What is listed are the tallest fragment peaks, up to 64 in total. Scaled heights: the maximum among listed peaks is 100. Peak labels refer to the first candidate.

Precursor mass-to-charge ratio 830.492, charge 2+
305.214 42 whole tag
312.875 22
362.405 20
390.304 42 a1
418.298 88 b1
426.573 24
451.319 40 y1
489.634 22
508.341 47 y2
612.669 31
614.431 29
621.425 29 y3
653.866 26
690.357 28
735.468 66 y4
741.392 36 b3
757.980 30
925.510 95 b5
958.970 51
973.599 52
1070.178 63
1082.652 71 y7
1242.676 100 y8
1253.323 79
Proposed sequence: [TMTpro]-IC[Carbamidomethyl]YAINLGK[TMTpro]
Posterior probability: 0.99
Modifications: a TMTpro tag on the N-terminus, carbamidomethylation on C2 and a TMTpro tag on K9 | Theoretical neutral mass: 1658.9675 Da | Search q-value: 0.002 | Source protein: DCC-interacting protein 13-beta (APPL2, Q8NEU8) | Species: Homo sapiens | Measured neutral mass: 1658.969 Da | Order not shown by the fragments: A4-I5

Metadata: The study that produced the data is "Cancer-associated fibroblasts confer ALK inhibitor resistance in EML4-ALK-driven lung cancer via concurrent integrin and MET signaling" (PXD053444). Species: Homo sapiens. For digestion, trypsin was used. The peptides were measured on Q Exactive.